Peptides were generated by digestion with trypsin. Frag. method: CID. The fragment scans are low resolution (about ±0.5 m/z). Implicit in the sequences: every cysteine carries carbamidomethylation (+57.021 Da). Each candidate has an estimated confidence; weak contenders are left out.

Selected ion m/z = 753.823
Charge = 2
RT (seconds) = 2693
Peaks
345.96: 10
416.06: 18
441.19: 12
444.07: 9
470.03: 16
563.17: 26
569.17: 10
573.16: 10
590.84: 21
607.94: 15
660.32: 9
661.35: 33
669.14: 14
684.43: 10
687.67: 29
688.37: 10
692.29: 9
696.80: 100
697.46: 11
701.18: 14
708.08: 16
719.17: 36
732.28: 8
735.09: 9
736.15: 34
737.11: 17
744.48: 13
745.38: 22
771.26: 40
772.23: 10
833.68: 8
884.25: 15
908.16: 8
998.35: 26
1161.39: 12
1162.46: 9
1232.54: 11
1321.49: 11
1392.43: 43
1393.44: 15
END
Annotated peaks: y3 +CYK at 470.03, y4 +V at 569.17, y6 +SD at 771.26, y7 +I at 884.25, y8 +N at 998.35, y9 +Y at 1161.39, y10 +A at 1232.54, b3 +CNA at 345.96, b6 +YNI at 736.15, b6-NH3 at 719.17, b6 iso1 at 737.11, y6 iso1 at 772.23, y9 iso1 at 1162.46
Match: CNAYNISDVCYK
Estimated confidence: almost certain
Other contenders: n/a
Molecular formula: C63H95N17O22S2
Theoretical neutral mass: 1505.6279 Da
Explained intensity: 33%
Measured neutral mass: 1505.631 Da
Stretches of unproven order: C1-N2, S7-D8, C10-K12